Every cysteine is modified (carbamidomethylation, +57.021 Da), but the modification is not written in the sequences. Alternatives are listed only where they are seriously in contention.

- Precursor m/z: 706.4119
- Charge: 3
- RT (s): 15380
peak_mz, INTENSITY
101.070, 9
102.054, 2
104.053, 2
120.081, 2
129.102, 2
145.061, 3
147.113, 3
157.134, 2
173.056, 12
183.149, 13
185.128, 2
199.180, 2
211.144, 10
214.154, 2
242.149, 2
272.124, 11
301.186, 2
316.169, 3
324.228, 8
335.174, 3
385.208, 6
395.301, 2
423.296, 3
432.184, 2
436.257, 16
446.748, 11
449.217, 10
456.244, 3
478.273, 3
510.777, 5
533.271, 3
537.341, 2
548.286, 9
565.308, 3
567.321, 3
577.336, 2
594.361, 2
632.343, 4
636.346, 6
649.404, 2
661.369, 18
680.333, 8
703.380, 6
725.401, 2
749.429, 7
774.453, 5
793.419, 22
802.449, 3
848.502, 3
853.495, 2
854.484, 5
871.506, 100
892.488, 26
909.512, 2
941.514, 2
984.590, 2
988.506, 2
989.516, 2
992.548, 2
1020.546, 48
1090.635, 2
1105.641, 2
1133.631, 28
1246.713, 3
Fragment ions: {"147.113": "y1", "335.174": "y3", "449.217": "y4", "548.286": "y5", "661.369": "y6", "774.453": "y7", "871.506": "y8", "436.257": "y8^2+", "984.590": "y9", "173.056": "b1", "272.124": "b2", "385.208": "b3", "456.244": "b4", "680.333": "b6", "793.419": "b7", "892.488": "b8", "446.748": "b8^2+", "1020.546": "b9", "510.777": "b9^2+", "1133.631": "b10", "567.321": "b10^2+", "1246.713": "b11", "129.102": "y1-H2O", "854.484": "y8-NH3", "145.061": "a1", "992.548": "a9", "1105.641": "a10", "157.134": "int. LA-CO", "183.149": "int. IP-CO", "185.128": "int. LA", "211.144": "int. IP", "214.154": "int. QL-CO", "242.149": "int. QL", "324.228": "int. LIP", "423.296": "int. PILV", "478.273": "int. HLVQ", "537.341": "int. PILVN", "594.361": "int. PILVNG", "101.070": "imm. Q", "102.054": "imm. E", "104.053": "imm. M"}
Top candidate: [+43.0058]-EVLASHLVQLIPILVNGMK
Est. probability: 0.99
Close rivals: none found
PTMs: carbamylation on the N-terminus; Chemical formula: C96H165N25O26S; Theoretical neutral mass: 2116.2078 Da; Explained intensity: 87%; Neutral mass: 2116.214 Da

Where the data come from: Organism of origin: Homo sapiens. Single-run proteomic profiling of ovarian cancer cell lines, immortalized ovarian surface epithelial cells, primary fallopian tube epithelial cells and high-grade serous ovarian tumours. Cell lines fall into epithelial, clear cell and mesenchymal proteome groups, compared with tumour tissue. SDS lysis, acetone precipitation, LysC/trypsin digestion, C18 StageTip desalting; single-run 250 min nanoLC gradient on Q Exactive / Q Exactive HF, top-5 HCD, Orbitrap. Recorded for this sample: material: cell line; strain: KURAMOCHI. Digestion of the proteins employed trypsin. Fragmentation: HCD.